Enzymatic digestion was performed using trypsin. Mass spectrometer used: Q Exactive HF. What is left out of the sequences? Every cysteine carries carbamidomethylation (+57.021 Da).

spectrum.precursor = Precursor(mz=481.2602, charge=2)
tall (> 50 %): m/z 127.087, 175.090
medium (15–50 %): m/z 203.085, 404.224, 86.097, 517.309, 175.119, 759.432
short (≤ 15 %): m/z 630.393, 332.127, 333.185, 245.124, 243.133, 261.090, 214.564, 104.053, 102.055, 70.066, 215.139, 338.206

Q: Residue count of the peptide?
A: 9 residues.

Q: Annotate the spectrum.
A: 175.12 y1, 333.19 y3, 404.22 y4, 517.31 y5, 630.39 y6, 759.43 y7, 203.09 b2, 332.13 b3, 245.12 y2-NH3, 175.09 a2, 215.14 internal-EL-CO, 243.13 internal-EL, 261.09 internal-ME, 86.10 immonium L/I, 102.06 immonium E, 104.05 immonium M

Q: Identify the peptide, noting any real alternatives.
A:
1) AMELIAASR	0.99